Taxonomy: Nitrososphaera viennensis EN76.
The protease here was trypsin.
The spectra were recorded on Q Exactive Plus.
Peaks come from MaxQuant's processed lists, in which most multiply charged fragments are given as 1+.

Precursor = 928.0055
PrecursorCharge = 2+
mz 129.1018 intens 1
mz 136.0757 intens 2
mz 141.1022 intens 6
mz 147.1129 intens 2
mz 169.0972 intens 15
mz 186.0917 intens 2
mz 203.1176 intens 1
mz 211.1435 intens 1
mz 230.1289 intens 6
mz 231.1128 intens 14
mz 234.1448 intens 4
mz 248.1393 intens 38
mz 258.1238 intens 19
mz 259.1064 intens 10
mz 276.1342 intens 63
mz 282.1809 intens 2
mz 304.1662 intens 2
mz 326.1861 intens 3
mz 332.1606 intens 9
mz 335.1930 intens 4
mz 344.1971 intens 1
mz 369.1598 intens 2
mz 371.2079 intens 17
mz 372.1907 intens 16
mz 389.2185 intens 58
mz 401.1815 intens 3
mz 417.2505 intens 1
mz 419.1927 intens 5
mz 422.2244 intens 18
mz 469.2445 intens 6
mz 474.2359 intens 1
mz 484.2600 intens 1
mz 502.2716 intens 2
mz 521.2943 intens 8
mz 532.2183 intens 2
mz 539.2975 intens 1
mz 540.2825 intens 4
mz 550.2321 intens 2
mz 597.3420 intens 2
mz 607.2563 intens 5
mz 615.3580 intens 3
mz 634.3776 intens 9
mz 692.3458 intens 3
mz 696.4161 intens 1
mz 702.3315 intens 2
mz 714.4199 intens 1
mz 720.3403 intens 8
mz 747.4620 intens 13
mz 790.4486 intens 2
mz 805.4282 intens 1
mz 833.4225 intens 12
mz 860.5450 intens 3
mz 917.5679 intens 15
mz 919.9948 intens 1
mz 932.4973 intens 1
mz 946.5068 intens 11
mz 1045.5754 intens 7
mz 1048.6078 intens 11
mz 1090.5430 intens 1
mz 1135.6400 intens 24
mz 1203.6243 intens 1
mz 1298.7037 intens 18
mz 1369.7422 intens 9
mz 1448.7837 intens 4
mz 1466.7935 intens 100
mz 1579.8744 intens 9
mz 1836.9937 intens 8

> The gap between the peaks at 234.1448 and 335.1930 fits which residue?
Taking the difference yields 101.0482, in agreement with threonine (T), residue mass 101.0477.

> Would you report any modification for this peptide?
No, there is none to report.

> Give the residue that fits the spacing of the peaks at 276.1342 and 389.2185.
The spacing of 113.0843 matches leucine or isoleucine (L/I), whose residue mass is 113.0841.

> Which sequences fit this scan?
- QFLPAYSMGILLVSTSK [very strong, 99%]

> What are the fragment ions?
mz,ion
129.1018,y1-H2O
136.0757,immonium Y
141.1022,internal-PA-CO
147.1129,y1
169.0972,internal-PA
211.1435,internal-LP
234.1448,y2
248.1393,a2
258.1238,b2-H2O
259.1064,b2-NH3
276.1342,b2
282.1809,internal-LPA
332.1606,internal-PAY
335.1930,y3
371.2079,b3-H2O
372.1907,b3-NH3
389.2185,b3
419.1927,internal-PAYS
422.2244,y4
469.2445,b4-NH3
521.2943,y5
539.2975,b5-H2O
540.2825,b5-NH3
550.2321,internal-PAYSM
607.2563,internal-PAYSMG
634.3776,y6
747.4620,y7
790.4486,y15++
860.5450,y8
917.5679,y9
1048.6078,y10
1090.5430,b10-H2O
1135.6400,y11
1203.6243,b11-H2O
1298.7037,y12
1369.7422,y13
1448.7837,y14-H2O
1466.7935,y14
1579.8744,y15

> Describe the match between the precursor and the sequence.
A theoretical m/z of 928.0053 puts the error at +0.2 ppm.

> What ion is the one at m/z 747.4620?
At m/z 747.4620: y7, corresponding to the last 7 residues (LLVSTSK), charge 1+.